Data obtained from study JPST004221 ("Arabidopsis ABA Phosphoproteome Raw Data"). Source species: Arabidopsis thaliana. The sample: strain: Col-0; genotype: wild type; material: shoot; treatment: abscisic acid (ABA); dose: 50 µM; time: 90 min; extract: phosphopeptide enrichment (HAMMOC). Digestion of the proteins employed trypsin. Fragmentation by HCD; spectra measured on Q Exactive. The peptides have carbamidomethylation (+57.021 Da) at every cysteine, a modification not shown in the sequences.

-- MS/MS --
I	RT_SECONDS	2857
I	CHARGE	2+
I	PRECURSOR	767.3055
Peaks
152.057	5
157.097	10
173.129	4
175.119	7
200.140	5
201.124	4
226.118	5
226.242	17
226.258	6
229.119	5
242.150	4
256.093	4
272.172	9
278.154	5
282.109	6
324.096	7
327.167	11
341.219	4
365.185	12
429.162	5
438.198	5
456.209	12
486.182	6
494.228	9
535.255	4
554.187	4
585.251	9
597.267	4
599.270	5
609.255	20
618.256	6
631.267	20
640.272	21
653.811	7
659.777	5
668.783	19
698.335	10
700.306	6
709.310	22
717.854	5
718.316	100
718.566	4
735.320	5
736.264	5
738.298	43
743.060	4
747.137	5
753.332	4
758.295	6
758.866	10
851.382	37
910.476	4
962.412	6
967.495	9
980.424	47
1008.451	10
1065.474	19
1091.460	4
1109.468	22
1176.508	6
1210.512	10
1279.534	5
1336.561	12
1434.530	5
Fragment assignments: 278.15 = y2 +MK, 365.19 = y3 +S, 494.23 = y4 +E, 609.26 = y5 +D, 738.30 = y6 +E, 851.38 = y7 +I, 980.42 = y8 +E, 1109.47 = y9 +E, 1210.51 = y10 +T, 1434.53 = y12 +GS[Phospho], 157.10 = b2 +VG, 324.10 = b3 +S[Phospho], 554.19 = b5 +TE, 962.41 = y8-H2O, 1091.46 = y9-H2O, 1279.53 = y11-H3PO4, 640.27 = y11-H3PO4^2, 1336.56 = y12-H3PO4, 668.78 = y12-H3PO4^2, 226.12 = b3-H3PO4, 327.17 = b4-H3PO4, 456.21 = b5-H3PO4, 585.25 = b6-H3PO4, 698.34 = b7-H3PO4, 718.32 = parent-H3PO4^2, 758.30 = parent-H2O^2
Putative peptide: VGS[Phospho]TEEIEDESMK (confidence 99%)
Monoisotopic mass: 1532.5953 Da
Backbone bonds with an ion: 11 of 12
Stretches of unproven order: M12-K13